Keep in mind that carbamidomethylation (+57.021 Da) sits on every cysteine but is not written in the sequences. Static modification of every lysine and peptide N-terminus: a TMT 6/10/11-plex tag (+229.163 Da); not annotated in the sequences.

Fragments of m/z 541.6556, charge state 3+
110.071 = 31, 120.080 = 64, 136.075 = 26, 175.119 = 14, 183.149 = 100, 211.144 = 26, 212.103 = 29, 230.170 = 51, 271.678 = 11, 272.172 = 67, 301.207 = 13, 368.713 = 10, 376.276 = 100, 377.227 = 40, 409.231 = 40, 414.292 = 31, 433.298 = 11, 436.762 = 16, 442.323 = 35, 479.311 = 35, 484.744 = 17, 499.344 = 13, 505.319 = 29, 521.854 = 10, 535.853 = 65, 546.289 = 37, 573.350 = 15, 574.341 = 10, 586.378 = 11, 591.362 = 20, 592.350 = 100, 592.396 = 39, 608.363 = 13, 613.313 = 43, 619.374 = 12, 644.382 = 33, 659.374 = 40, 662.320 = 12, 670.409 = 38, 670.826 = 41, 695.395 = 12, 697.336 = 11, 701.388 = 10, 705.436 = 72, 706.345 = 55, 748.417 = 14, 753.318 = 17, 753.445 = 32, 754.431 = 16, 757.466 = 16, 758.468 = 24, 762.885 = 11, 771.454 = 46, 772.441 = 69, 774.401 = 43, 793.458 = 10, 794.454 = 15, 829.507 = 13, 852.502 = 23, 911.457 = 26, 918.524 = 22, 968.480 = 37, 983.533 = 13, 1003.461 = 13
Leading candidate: ALQQTFLSEK (99%)
PTMs: only the fixed ones
Molecular formula: C68[13C]8H125N15[15N]2O21
Calculated monoisotopic mass: 1621.9445 Da
Mass error: +0.3 ppm
Bonds covered: 8 of 9
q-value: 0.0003
Protein: Plectin (PYGM, A0ABI7VTX6)
Location: 2876-2885
Precursor neutral mass: 1621.945 Da
Explained peaks:
110.071 = 31 (?), 120.080 = 64 (imm(F)), 136.075 = 26 (?), 175.119 = 14 (?), 183.149 = 100 (?), 211.144 = 26 (?), 212.103 = 29 (?), 230.170 = 51 (cleaved tag), 271.678 = 11 (?), 272.172 = 67 (?), 301.207 = 13 (b1), 368.713 = 10 (?), 376.276 = 100 (y1), 377.227 = 40 (?), 409.231 = 40 (?), 414.292 = 31 (b2), 433.298 = 11 (?), 436.762 = 16 (?), 442.323 = 35 (?), 479.311 = 35 (?), 484.744 = 17 (?), 499.344 = 13 (?), 505.319 = 29 (y2), 521.854 = 10 (?), 535.853 = 65 (?), 546.289 = 37 (?), 573.350 = 15 (?), 574.341 = 10 (y3-H2O), 586.378 = 11 (?), 591.362 = 20 (?), 592.350 = 100 (y3), 592.396 = 39 (?), 608.363 = 13 (?), 613.313 = 43 (?), 619.374 = 12 (?), 644.382 = 33 (?), 659.374 = 40 (?), 662.320 = 12 (?), 670.409 = 38 (b4), 670.826 = 41 (?), 695.395 = 12 (?), 697.336 = 11 (?), 701.388 = 10 (?), 705.436 = 72 (y4), 706.345 = 55 (?), 748.417 = 14 (?), 753.318 = 17 (?), 753.445 = 32 (b5-H2O), 754.431 = 16 (b5-NH3), 757.466 = 16 (?), 758.468 = 24 (?), 762.885 = 11 (?), 771.454 = 46 (b5), 772.441 = 69 (?), 774.401 = 43 (?), 793.458 = 10 (?), 794.454 = 15 (?), 829.507 = 13 (?), 852.502 = 23 (y5), 911.457 = 26 (?), 918.524 = 22 (b6), 968.480 = 37 (?), 983.533 = 13 (?), 1003.461 = 13 (?)
Likely co-fragmented peptide: EITALAPSTMK/3 at m/z 540.65, with y3 608.36, b4 644.38, y4 695.40, b5 757.47

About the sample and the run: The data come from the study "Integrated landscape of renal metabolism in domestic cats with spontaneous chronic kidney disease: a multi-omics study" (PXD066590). The sample derives from Felis catus. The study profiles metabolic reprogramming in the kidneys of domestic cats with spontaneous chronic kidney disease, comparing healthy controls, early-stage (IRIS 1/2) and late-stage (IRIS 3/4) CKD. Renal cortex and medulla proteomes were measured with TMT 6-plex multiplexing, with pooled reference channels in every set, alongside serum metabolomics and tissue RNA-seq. The sample: material: kidney medulla. Enzyme used for proteolysis: trypsin. The instrument was Orbitrap Fusion Lumos.